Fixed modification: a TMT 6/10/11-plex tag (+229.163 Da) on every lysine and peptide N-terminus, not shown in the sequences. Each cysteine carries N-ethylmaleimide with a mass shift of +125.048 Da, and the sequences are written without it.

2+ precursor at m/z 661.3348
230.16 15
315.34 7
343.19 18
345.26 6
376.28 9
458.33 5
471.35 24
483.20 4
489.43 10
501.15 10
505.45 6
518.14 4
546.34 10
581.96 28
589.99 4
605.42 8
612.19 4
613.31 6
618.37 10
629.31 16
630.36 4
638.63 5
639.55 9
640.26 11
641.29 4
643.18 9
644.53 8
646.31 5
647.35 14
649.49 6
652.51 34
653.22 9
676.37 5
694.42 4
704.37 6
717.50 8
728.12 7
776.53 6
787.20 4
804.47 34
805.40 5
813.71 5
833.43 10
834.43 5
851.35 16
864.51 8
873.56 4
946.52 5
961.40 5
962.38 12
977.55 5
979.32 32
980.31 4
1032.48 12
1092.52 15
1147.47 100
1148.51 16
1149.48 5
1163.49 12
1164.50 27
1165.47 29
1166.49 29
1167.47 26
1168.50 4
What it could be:
- LQWFCDR [fairly high, 90%]
Formula: C58[13C]4H89N14[15N]O15S
Monoisotopic mass: 1320.6488 Da
Precursor error: +4.7 ppm
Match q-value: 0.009
Taxon: Mus musculus
Neutral mass: 1320.655 Da
Ion assignments:
518.14: y3+
851.35: y5+
979.32: y6+
343.19: b1+
471.35: b2+
804.47: b4+
1032.48: b5+
1147.47: b6+
501.15: y3-NH3+
961.40: y6-H2O+
962.38: y6-NH3+
640.26: b3-NH3+
315.34: a1+
629.31: a3+
776.53: a4+
652.51: parent-H2O++
641.29: b3-NH3+ iso1
805.40: b4+ iso1
980.31: y6+ iso1
1148.51: b6+ iso1

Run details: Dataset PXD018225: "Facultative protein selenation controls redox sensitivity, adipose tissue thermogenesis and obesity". The sample derives from Mus musculus. Cleavage enzyme: trypsin. The instrument was LTQ Orbitrap Velos, and the fragmentation method was CID. Fragments were measured at unit resolution, so match them within 0.5 m/z.